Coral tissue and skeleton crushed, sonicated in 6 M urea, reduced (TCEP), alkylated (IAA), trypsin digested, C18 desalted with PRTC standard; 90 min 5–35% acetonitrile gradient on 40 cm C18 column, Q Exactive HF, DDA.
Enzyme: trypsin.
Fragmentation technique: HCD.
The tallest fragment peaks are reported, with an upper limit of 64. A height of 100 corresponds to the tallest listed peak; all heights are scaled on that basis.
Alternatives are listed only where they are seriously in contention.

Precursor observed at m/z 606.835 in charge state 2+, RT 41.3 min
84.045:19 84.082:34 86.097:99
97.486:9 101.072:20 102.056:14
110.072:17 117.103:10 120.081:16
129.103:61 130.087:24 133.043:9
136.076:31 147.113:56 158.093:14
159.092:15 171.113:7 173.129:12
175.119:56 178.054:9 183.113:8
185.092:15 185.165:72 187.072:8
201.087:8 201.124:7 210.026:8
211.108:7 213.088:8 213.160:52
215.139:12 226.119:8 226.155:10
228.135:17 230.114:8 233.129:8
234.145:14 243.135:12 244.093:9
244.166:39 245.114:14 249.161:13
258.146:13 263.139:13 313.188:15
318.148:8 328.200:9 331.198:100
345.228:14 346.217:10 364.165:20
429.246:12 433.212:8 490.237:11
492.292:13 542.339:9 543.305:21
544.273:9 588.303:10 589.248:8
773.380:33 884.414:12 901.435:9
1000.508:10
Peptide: LVVQTQDANPK
Conf.: high
Close rivals: none
Chemical formula: C52H89N15O18
Calculated mass: 1211.6510 Da
Matched intensity: 45%
Cleavages seen: 7 of 10
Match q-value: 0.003
Order not shown by the fragments: L1-V2, T5-Q6, A8-N9
Peak identities: 147.11 [y1]; 244.17 [y2]; 429.25 [y4]; 544.27 [y5]; 773.38 [y7]; 901.44 [y8]; 1000.51 [y9]; 213.16 [b2]; 129.10 [y1-H2O]; 130.09 [y1-NH3]; 226.16 [y2-H2O]; 884.41 [y8-NH3]; 185.17 [a2]; 84.05 [Imm-Q-NH3]; 84.08 [Imm-K-NH3]; 86.10 [Imm-L/I]; 101.07 [Imm-Q]